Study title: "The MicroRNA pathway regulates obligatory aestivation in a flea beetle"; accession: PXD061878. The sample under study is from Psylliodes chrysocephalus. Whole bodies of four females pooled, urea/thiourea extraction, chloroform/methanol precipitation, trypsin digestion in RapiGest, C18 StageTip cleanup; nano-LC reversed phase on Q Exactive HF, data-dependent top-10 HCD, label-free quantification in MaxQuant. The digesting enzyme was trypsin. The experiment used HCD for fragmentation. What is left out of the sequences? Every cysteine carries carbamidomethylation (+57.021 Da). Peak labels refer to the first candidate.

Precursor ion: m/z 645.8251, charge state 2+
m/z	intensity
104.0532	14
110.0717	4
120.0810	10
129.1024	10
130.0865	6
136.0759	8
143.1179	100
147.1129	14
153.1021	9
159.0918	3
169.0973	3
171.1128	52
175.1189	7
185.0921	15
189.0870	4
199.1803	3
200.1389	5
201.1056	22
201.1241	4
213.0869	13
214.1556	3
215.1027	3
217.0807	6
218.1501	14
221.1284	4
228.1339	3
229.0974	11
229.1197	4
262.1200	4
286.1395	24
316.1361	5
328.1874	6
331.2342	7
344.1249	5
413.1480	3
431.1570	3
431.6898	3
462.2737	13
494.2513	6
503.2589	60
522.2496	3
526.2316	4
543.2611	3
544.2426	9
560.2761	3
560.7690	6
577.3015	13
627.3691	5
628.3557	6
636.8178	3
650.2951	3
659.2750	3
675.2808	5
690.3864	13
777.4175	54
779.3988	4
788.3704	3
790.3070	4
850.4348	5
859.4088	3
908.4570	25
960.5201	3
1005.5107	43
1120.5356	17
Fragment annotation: y1 +K (147.1129) | y2 +A (218.1501) | y3 +L (331.2342) | y4 +M (462.2737) | y5 +D (577.3015) | y6 +L (690.3864) | y7 +S (777.4175) | y8 +M (908.4570) | y9 +P (1005.5107) | y9^2 (503.2589) | y10 +D (1120.5356) | y10^2 (560.7690) | b2 +GI (171.1128) | b3 +D (286.1395) | y1-H2O (129.1024) | y1-NH3 (130.0865) | y2-H2O (200.1389) | y2-NH3 (201.1241) | y5-NH3 (560.2761) | y9-H2O^2 (494.2513) | b2-H2O (153.1021) | a2 (143.1179) | prec-H2O^2 (636.8178) | int(DP-CO) (185.0921) | int(DP) (213.0869) | int(ID) (229.1197) | int(DPM) (344.1249) | int(DPMS) (431.1570) | int(PMSLD) (544.2426) | int(PMSLDM) (675.2808) | Imm-M (104.0532)
Suggested sequence: GIDPMSLDMLAK (99%)
PTMs: none; Chemical formula: C55H95N13O18S2; Precursor error: -0.2 ppm; Intensity explained: 78%; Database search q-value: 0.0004; Source protein: Chaperonin (PSYICH_LOCUS12621, A0A9P0D070); Protein's organism: Psylliodes chrysocephalus; Measured neutral mass: 1289.636 Da; Order not shown by the fragments: G1-I2